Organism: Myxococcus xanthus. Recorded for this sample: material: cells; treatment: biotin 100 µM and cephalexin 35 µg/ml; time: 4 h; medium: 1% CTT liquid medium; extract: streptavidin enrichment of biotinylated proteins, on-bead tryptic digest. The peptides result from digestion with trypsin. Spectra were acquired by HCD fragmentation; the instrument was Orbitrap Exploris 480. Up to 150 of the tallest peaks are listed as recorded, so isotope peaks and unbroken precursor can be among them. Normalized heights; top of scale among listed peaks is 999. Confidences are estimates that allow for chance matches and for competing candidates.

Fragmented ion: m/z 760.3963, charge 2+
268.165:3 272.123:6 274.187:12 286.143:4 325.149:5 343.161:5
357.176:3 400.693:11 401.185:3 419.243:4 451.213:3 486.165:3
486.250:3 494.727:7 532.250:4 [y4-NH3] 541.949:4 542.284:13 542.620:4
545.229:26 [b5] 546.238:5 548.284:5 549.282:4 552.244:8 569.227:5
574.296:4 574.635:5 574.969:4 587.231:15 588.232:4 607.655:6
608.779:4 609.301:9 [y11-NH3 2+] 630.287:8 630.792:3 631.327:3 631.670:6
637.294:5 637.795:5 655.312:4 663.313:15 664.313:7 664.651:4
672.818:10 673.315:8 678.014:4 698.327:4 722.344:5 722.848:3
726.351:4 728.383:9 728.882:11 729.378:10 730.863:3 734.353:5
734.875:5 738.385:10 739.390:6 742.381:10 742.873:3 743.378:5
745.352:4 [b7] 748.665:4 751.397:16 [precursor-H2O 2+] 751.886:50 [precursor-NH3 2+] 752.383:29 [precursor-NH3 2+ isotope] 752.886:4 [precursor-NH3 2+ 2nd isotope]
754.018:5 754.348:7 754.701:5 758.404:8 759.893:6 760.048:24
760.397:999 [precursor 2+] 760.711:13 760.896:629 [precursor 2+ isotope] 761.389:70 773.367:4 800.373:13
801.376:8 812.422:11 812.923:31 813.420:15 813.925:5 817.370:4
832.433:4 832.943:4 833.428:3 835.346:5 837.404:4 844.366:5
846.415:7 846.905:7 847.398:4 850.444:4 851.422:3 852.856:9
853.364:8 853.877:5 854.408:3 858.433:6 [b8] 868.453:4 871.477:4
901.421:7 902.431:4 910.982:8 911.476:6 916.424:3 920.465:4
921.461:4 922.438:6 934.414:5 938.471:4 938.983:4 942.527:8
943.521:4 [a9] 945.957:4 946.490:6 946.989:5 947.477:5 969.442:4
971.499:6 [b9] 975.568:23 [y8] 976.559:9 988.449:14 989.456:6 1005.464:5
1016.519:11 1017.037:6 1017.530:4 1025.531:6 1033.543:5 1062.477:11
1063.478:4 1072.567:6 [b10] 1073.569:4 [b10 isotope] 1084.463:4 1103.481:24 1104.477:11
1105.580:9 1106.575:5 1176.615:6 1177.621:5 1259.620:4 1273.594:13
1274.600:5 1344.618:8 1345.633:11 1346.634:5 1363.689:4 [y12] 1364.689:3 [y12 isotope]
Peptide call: REGSDVTIITWSR
Certainty: 0.99
PTMs: none
Calculated monoisotopic mass: 1518.7791 Da
Matched intensity: 66%
Backbone bonds with an ion: 6 of 12
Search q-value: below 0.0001
Order not shown by the fragments: E2-D5, V6-T7, W11-R13